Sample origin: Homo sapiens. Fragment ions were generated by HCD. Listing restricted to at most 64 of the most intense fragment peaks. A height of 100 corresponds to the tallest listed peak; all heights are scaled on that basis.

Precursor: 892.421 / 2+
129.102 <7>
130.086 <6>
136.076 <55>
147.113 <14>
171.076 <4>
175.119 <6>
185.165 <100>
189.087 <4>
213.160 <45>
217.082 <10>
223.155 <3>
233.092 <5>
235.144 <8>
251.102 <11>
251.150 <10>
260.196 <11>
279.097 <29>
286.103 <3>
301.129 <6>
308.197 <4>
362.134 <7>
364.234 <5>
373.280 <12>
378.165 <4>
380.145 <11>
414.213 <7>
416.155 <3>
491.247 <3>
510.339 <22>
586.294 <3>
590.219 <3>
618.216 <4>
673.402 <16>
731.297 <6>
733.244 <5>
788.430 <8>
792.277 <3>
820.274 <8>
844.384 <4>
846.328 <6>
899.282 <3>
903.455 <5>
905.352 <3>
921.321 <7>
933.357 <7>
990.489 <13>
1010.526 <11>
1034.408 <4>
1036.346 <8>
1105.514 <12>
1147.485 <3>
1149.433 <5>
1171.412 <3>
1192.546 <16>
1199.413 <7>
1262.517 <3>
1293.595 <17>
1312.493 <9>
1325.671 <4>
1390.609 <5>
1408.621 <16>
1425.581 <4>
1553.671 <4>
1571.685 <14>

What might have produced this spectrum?
LVYDTSDSDDYHLLK - 99%

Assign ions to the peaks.
129.102: y1-H2O
130.086: y1-NH3
136.076: immonium Y
147.113: y1
171.076: TS-H2O internal
185.165: a2
189.087: TS internal
213.160: b2
217.082: DT internal
223.155: HL-CO internal
251.102: YD-CO internal
251.150: HL internal
260.196: y2
279.097: YD internal
301.129: YH internal
362.134: YDT-H2O internal
364.234: HLL internal
373.280: y3
378.165: VYD internal
380.145: YDT internal
414.213: YHL internal
416.155: DYH internal
491.247: b4
510.339: y4
673.402: y5
788.430: y6
903.455: y7
990.489: y8
1105.514: y9
1192.546: y10
1293.595: y11
1390.609: y12-H2O
1408.621: y12
1553.671: y13-H2O
1571.685: y13

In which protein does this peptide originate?
Chorionic somatomammotropin hormone-like 1 (CSHL1, Q14406), residues 132 to 146 (not unique: other genes encoding it, 2).

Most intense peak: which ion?
The peak at m/z 185.165 is assigned to a2, which represents the first 2 residues (LV), charge 1+, minus CO.

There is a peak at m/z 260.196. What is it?
m/z 260.196 is labelled y2, which refers to the last 2 residues (LK), charge 1+.

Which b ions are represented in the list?
b2 and b4.